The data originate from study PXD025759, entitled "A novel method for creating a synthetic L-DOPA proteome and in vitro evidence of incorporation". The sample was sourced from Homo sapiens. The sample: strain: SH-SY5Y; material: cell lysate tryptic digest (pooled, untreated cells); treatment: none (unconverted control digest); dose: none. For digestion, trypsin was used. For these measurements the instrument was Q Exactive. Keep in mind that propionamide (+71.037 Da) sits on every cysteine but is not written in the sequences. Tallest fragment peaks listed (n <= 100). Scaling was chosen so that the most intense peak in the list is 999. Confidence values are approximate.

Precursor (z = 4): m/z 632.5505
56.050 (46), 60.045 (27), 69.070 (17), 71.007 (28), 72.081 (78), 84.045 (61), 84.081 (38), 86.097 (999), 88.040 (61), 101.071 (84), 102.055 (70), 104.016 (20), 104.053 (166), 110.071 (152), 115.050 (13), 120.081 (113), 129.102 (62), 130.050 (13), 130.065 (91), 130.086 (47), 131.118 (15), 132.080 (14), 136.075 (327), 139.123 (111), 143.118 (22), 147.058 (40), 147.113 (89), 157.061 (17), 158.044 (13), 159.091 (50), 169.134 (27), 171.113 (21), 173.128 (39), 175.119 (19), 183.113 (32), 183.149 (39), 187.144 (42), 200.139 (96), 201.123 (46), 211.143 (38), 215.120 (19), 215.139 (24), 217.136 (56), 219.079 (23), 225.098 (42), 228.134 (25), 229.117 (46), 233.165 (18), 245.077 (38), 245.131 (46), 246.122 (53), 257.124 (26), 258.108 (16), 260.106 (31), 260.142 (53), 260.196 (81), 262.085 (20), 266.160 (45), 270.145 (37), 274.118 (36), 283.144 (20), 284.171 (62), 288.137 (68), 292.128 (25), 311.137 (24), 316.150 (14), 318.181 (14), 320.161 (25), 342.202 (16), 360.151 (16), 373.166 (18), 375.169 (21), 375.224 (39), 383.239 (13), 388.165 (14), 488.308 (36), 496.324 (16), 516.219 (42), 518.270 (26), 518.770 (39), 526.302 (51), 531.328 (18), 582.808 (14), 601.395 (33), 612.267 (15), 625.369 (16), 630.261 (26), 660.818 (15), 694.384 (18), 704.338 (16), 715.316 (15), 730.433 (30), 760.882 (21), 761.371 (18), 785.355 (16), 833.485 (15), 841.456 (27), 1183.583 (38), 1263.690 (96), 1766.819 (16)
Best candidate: ICSWSLDMLSHPQDSMELVHK, probability 99%
PTMs: only the fixed ones; Elemental formula: C109H171N29O34S3; Explained intensity: 49%; Backbone bonds with an ion: 13 of 20; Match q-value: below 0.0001; Protein match: Cytoplasmic dynein 1 intermediate chain 2 (DYNC1I2, Q13409); Species: Homo sapiens; Observed mass: 2526.173 Da
Peak assignments: 60.045: Imm-S | 72.081: Imm-V | 84.045: Imm-E-H2O | 84.081: Imm-K-NH3 | 86.097: Imm-L/I | 88.040: Imm-D | 101.071: Imm-Q | 102.055: Imm-E | 104.053: Imm-M | 110.071: Imm-H | 129.102: y1-H2O | 130.086: y1-NH3 | 147.113: y1 | 159.091: Imm-W | 260.142: a2 | 266.160: y2-H2O | 284.171: y2 | 288.137: b2 | 316.150: int. SLD | 320.161: y8+++ | 342.202: int. ELV | 375.169: b3 | 383.239: y3 | 496.324: y4 | 625.369: y5 | 630.261: b5-H2O | 660.818: y11++ | 704.338: y12++ | 760.882: y13++ | 761.371: b6 | 785.355: b13++ | 1183.583: y10 | 1766.819: y15
Likely interfering peptide: MQQQLDEYQELLDIK (3+, m/z 631.98): 260.106: b2 | 260.196: y2 | 375.224: y3 | 388.165: b3 | 488.308: y4 | 601.395: y5 | 730.433: y6